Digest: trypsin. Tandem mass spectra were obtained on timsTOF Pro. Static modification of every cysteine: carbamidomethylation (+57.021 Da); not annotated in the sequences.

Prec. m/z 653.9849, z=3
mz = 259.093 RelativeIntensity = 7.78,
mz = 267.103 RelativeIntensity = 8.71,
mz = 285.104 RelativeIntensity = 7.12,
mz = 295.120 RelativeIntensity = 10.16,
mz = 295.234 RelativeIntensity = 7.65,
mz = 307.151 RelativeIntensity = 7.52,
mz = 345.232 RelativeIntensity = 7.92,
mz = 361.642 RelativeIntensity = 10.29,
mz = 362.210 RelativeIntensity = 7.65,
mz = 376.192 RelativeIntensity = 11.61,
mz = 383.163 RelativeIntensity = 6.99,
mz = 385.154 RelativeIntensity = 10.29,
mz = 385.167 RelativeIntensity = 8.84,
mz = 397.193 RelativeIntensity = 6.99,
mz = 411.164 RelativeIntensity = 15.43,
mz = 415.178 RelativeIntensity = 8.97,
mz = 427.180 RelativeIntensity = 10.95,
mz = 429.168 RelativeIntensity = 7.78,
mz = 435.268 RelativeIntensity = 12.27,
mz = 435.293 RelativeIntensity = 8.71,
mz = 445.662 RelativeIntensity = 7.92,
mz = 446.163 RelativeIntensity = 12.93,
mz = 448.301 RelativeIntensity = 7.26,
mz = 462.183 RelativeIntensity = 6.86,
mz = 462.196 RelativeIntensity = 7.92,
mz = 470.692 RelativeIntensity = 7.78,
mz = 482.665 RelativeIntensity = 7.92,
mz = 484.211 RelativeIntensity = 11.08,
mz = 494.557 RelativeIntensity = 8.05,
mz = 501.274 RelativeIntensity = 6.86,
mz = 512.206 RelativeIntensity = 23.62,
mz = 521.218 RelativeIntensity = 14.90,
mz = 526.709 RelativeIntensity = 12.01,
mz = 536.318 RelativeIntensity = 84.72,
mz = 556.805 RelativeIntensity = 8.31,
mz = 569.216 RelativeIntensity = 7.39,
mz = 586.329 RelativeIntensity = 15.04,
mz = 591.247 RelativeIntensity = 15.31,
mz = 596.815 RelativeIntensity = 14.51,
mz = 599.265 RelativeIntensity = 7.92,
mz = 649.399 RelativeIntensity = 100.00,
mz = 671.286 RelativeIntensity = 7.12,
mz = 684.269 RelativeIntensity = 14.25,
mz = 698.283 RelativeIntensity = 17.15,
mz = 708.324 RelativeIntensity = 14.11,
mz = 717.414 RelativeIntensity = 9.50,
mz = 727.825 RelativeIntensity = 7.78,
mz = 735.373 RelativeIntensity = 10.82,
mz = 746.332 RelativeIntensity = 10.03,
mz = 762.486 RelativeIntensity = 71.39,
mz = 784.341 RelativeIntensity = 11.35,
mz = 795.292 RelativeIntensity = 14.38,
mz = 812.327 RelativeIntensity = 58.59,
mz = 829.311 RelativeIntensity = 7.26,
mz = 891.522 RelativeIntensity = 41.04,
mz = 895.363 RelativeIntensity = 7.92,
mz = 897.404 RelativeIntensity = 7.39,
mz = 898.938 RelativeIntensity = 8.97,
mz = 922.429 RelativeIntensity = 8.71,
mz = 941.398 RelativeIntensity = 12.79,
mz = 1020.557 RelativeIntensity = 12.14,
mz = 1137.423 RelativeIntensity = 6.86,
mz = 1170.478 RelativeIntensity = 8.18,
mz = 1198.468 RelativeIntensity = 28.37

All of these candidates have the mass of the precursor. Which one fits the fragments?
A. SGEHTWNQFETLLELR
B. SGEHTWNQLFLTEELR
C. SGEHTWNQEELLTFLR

Answer: C

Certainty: 90%
Explained peaks: 259.093 [internal-EE], 383.163 [a4], 411.164 [b4], 435.268 [y3], 462.183 [b8-NH3 2+], 470.692 [b8 2+], 484.211 [a5], 512.206 [b5], 526.709 [b9-NH3 2+], 536.318 [y4], 649.399 [y5], 698.283 [b6], 762.486 [y6], 795.292 [b7-NH3], 812.327 [b7], 891.522 [y7], 1020.557 [y8], 1170.478 [a10], 1198.468 [b10]